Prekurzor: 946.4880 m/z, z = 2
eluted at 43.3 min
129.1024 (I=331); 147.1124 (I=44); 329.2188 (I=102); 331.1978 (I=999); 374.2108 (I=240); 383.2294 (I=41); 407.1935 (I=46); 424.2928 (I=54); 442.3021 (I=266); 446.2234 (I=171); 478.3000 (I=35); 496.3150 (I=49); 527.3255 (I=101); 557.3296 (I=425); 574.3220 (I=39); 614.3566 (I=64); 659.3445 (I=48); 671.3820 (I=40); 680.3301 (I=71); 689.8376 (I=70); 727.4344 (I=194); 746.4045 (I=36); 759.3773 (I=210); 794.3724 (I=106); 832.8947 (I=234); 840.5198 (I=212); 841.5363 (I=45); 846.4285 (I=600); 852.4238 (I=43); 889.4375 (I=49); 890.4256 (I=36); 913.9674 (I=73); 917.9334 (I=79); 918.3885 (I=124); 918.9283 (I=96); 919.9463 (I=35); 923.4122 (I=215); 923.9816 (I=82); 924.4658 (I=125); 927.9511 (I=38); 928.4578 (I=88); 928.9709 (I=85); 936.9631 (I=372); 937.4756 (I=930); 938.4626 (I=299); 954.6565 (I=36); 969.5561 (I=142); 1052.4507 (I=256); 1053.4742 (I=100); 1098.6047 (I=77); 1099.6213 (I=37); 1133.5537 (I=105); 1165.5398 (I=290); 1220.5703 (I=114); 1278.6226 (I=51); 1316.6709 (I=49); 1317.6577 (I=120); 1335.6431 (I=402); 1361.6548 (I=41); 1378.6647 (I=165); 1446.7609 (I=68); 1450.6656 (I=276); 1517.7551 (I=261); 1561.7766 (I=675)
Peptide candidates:
1. SLKLDGLLEENSFDPSK (prob. 0.99)
Modified residues: none
Chemical formula: C83H134N20O30
Mass error: +2.1 ppm
Explained intensity: 64%
Backbone bonds with an ion: 13 of 16
Neutral mass: 1890.961 Da
Residues whose order the peaks leave open: S1-L2, S12-F13, P15-S16
Ions assigned: y1 (147.11), y3 (331.20), y4 (446.22), y6 (680.33), y7 (794.37), y8 (923.41), y9 (1052.45), y10 (1165.54), y11 (1278.62), y12 (1335.64), y13 (1450.67), y15 2+ (846.43), b3 (329.22), b4 (442.30), b5 (557.33), b6 (614.36), b7 (727.43), b8 (840.52), b9 (969.56), b10 (1098.60), b13 (1446.76), b14 (1561.78), y1-H2O (129.10), b4-H2O (424.29), precursor-H2O 2+ (937.48)

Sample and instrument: Conditions of this sample: run type: standard. Fragmentation was carried out by HCD. These are synthetic peptides, not a digest.